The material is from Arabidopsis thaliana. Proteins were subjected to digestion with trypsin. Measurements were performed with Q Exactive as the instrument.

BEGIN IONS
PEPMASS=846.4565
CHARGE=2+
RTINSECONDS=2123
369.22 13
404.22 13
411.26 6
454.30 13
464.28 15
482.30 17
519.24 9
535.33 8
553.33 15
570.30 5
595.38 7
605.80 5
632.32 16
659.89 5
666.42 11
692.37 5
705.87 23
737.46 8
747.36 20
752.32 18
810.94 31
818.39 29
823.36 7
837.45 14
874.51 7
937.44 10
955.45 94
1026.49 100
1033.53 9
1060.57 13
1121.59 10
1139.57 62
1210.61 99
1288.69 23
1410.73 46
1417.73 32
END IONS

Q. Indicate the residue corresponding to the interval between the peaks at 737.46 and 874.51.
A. The separation is 137.05, consistent with histidine (H) at residue mass 137.06.

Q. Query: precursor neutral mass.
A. First m/z − 1.00728, then × 2: 1690.898 Da.

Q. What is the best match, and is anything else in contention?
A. APLSLALAHADIDEAGK - 99%

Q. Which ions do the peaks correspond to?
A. 404.22 (y4), 519.24 (y5), 632.32 (y6), 747.36 (y7), 818.39 (y8), 955.45 (y9), 1026.49 (y10), 1139.57 (y11), 570.30 (y11++), 1210.61 (y12), 605.80 (y12++), 1410.73 (y14), 705.87 (y14++), 810.94 (y16++), 482.30 (b5), 553.33 (b6), 666.42 (b7), 737.46 (b8), 874.51 (b9), 1060.57 (b11), 1288.69 (b13), 1417.73 (b14), 937.44 (y9-H2O), 464.28 (b5-H2O), 535.33 (b6-H2O), 837.45 (p-H2O++), 411.26 (internal PLSL), 595.38 (internal PLSLAL)

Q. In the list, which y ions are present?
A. y4, y5, y6, y7, y8, y9, y10, y11, y12, y14 and y16.

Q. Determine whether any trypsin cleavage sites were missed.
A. None were missed.

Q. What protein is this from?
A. Cytochrome b6-f complex iron-sulfur subunit, chloroplastic (petC, Q9ZR03), residues 193 to 209; the same sequence is also encoded elsewhere (other genes: 1).

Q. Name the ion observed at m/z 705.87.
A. The signal at m/z 705.87 is annotated y14++: the last 14 residues (SLALAHADIDEAGK), charge 2+.